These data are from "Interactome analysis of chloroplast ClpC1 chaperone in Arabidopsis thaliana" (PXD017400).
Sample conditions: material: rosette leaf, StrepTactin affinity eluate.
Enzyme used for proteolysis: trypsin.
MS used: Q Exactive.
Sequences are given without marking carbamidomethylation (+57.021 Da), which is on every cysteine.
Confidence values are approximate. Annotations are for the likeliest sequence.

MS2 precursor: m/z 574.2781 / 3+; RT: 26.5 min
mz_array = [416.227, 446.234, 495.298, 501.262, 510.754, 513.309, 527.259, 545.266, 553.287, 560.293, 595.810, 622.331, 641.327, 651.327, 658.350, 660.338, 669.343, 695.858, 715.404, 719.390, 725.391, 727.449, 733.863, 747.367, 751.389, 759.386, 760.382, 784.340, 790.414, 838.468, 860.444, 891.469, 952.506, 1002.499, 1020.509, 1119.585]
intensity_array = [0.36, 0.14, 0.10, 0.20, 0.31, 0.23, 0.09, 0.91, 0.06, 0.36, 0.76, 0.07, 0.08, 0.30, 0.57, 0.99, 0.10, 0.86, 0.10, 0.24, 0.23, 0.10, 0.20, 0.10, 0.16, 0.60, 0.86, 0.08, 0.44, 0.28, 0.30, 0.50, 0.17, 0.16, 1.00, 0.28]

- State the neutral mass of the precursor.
  (m/z − 1.00728) × 3 = 1719.812 Da.

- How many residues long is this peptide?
  It has 15 residues.

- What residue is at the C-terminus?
  R = arginine.

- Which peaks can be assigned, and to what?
  y5 (719.39), y6 +A (790.41), y7 +T (891.47), y7++ (446.23), y8 +E (1020.51), y8++ (510.75), y9 +V (1119.59), y9++ (560.29), y10++ +A (595.81), y11++ +E (660.34), y12++ +A (695.86), y13++ +E (760.38), y14+++ +N (545.27), y8-H2O (1002.50), y11-H2O++ (651.33)

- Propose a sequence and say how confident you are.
  SNEAEAVETAKEWTR, probability 0.99